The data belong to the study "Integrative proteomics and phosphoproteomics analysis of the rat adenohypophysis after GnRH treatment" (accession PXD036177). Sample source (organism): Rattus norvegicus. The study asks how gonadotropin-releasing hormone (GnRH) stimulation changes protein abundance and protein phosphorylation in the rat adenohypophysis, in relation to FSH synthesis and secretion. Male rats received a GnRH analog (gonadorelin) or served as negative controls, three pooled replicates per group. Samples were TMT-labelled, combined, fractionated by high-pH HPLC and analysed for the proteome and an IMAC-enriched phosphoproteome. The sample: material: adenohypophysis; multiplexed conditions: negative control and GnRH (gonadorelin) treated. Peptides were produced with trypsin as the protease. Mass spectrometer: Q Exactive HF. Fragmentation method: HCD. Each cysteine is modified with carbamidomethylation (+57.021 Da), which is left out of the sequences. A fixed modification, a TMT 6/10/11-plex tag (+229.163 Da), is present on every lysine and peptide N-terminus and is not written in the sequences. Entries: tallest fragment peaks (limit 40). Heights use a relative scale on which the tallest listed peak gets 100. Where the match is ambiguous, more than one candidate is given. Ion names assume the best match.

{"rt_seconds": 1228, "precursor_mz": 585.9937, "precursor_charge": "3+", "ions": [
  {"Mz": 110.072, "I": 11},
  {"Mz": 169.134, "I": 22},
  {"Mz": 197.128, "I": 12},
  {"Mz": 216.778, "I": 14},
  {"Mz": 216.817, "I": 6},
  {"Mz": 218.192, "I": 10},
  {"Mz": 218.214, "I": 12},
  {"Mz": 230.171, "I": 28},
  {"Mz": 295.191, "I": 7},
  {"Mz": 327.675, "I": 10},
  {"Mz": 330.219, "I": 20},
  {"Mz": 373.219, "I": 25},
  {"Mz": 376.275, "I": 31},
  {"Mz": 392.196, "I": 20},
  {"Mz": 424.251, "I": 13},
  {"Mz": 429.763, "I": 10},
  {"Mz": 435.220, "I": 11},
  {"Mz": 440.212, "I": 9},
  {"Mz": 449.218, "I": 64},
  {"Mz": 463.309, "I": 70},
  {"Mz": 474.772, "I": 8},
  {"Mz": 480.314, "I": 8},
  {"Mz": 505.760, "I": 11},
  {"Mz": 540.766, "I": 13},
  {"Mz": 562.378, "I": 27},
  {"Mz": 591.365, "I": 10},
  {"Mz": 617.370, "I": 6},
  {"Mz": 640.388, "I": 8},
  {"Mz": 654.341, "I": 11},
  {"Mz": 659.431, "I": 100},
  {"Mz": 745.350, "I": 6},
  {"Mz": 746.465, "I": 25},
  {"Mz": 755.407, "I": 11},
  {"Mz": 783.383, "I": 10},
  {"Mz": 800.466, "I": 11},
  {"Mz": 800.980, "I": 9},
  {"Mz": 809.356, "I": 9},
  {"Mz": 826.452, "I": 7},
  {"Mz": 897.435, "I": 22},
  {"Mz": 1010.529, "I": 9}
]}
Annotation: y_1 +K (376.275) | y_2 +S (463.309) | y_3 +V (562.378) | y_4 +P (659.431) | y_4^2 (330.219) | y_5 +S (746.465) | b_2 +GH (424.251) | b_4 +TE (654.341) | b_4^2 (327.675) | b_5 +E (783.383) | b_5^2 (392.196) | b_6 +N (897.435) | b_6^2 (449.218) | b_7^2 +L (505.760) | b_6-18^2 (440.212) | b_8-17^2 (540.766) | int. PV-28 (169.134) | int. PV (197.128) | immonium H (110.072) | cleaved tag (230.171)
Proposed peptide: GHTEENLSPVSK 0.99
PTMs: only the fixed ones; Formula: C70[13C]8H128N18[15N]2O25; Monoisotopic mass: 1754.9569 Da; Matched intensity: 73%; Taxon: Rattus norvegicus; Neutral mass: 1754.959 Da